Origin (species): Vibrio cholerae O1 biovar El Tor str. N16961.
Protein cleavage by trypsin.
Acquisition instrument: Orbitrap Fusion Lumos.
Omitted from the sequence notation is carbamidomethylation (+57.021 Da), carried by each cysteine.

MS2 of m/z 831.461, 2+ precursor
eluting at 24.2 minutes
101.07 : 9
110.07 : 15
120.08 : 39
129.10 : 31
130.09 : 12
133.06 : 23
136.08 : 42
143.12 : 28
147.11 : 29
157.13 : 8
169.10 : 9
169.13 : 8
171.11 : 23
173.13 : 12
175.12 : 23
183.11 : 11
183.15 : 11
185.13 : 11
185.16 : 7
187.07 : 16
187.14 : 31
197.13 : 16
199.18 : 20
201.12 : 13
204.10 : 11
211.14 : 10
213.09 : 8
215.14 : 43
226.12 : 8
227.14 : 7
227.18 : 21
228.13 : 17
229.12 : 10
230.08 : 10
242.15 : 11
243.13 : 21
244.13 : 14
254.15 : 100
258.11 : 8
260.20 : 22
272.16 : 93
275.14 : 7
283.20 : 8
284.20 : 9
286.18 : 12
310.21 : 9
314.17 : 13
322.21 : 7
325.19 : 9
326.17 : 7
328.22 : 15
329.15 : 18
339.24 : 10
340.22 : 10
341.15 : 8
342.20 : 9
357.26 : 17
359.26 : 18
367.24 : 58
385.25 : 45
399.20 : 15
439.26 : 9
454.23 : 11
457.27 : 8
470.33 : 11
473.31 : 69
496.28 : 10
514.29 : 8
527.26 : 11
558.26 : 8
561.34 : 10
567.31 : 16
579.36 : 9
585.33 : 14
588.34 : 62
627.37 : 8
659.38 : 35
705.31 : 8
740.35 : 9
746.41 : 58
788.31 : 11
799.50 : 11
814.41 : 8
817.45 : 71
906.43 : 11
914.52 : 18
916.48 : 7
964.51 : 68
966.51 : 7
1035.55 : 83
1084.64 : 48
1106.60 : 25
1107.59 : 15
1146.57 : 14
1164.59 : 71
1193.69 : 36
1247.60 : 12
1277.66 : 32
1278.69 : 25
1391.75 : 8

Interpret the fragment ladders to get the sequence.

The 2+ precursor ion, m/z 831.461, has neutral mass 1660.907 Da.

The y series is read from the C-terminus and starts from water plus a proton (19.018):
y1 147.11: +128.09 = K
y2 260.20: +113.09 = L/I
y3 359.26: +99.06 = V
y4 473.31: +114.05 = N
y5 588.34: +115.03 = possibly D
y6 659.38: +71.04 = A
y7 746.41: +87.03 = S
y8 817.45: +71.04 = A
y9 964.51: +147.06 = F
y10 1035.55: +71.04 = A
y11 1164.59: +129.04 = E
y12 1277.66: +113.07 = L/I
Gap from the last y ion to MH+: 384.25 = an unassigned stretch

Reading from the N-terminal end, the b series starts at a proton (1.007):
b2 171.11: +170.10 = possibly A + V, or G + L/I
b3 272.16: +101.05 = T
b4 385.25: +113.09 = L/I
b6 627.37: +242.12 = possibly E + L/I, or K + N, or N + Q

Combined: {170.10}TLLEAFASA{115.03}NVLK. These steps give only the mass of each gap. Any L could be I.

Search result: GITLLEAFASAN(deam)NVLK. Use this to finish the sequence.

GI weighs 170.106, for the gap of 170.10.
N(deam) weighs 115.027, for the gap of 115.03.
Peptide mass: 1660.904 Da (calculated).

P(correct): 90%
Not ruled out: GITLLEAFASANN(deam)VLK - 5%
Assignments for the first candidate: 147.11 is y1, 260.20 is y2, 359.26 is y3, 473.31 is y4, 588.34 is y5, 659.38 is y6, 746.41 is y7, 817.45 is y8, 964.51 is y9, 1035.55 is y10, 1164.59 is y11, 1277.66 is y12, 171.11 is b2, 272.16 is b3, 385.25 is b4, 627.37 is b6, 129.10 is y1-H2O, 130.09 is y1-NH3, 1146.57 is y11-H2O, 254.15 is b3-H2O, 367.24 is b4-H2O, 143.12 is a2, 187.07 is internal AN(deam), 187.14 is internal IT-CO, 197.13 is internal IT-H2O, 199.18 is internal LL-CO, 215.14 is internal IT, 227.18 is internal LL, 230.08 is internal N(deam)N, 243.13 is internal LE, 310.21 is internal ITL-H2O, 314.17 is internal LEA, 328.22 is internal ITL, 329.15 is internal N(deam)NV, 457.27 is internal TLLE, 120.08 is immonium F